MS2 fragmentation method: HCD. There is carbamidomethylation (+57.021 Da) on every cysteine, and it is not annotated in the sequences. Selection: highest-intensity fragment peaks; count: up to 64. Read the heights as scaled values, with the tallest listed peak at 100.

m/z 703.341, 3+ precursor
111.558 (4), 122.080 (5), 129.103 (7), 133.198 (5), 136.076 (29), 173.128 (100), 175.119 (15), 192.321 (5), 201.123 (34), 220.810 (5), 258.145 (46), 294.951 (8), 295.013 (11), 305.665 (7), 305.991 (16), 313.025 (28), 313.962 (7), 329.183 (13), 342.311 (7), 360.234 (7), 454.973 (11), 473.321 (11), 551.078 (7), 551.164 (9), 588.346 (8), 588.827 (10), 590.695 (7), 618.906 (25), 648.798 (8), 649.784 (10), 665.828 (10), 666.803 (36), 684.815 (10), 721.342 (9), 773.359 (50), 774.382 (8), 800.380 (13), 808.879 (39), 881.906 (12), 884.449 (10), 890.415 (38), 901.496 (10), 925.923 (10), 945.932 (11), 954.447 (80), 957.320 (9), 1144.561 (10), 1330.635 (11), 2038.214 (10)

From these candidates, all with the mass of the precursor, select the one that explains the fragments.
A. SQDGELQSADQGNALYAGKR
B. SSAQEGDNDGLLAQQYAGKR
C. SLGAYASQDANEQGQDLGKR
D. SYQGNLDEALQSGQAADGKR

Best fit: C

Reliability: almost certain
Fragment annotation: immonium Y at 136.076, a2 at 173.128, y1 at 175.119, b2 at 201.123, b3 at 258.145, b4 at 329.183, y3 at 360.234, y4 at 473.321, y5 at 588.346, y12 2+ at 665.828, y13-NH3 2+ at 721.342, y14 2+ at 773.359, y15-NH3 2+ at 800.380, y15 2+ at 808.879, y16-NH3 2+ at 881.906, y8-NH3 at 884.449, y16 2+ at 890.415, y8 at 901.496, y17 2+ at 925.923, y18-NH3 2+ at 945.932, y18 2+ at 954.447, y10 at 1144.561, y12 at 1330.635